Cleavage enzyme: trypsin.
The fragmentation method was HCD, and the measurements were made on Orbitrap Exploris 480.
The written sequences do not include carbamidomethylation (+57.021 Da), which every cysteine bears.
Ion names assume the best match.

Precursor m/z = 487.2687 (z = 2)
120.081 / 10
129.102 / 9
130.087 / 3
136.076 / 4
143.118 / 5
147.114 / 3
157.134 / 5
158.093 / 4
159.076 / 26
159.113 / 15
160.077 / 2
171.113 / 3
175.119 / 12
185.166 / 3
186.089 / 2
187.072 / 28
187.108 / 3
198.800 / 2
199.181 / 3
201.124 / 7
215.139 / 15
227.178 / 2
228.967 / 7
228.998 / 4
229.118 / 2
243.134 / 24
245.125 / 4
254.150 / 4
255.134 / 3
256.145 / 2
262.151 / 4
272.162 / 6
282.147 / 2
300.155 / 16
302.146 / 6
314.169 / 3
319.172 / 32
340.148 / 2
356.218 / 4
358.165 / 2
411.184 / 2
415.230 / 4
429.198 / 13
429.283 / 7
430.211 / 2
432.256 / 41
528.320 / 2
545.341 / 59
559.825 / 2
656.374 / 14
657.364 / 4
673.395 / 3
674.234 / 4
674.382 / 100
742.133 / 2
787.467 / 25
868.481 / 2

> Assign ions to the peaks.
| m/z | ion |
|---|---|
| 175.119 | y1+ |
| 262.151 | y2+ |
| 319.172 | y3+ |
| 432.256 | y4+ |
| 545.341 | y5+ |
| 674.382 | y6+ |
| 787.467 | y7+ |
| 187.072 | b2+ |
| 300.155 | b3+ |
| 429.198 | b4+ |
| 158.093 | y1-NH3+ |
| 245.125 | y2-NH3+ |
| 302.146 | y3-NH3+ |
| 415.230 | y4-NH3+ |
| 656.374 | y6-H2O+ |
| 282.147 | b3-H2O+ |
| 411.184 | b4-H2O+ |
| 159.076 | a2+ |
| 272.162 | a3+ |
| 143.118 | LG-CO internal |
| 171.113 | LG internal |
| 215.139 | IE-CO internal |
| 243.134 | IE internal |
| 314.169 | AIE internal |
| 356.218 | IEL internal |

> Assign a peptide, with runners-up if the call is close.
DAIELLGSR
Reliability: 99%

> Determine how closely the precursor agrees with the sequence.
The m/z should be 487.2693 in theory, so the error is -1.2 ppm.

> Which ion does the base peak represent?
The peak at m/z 674.382 belongs to y6+, i.e. the last 6 residues (ELLGSR), charge 1+.

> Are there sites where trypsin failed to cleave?
The peptide contains none.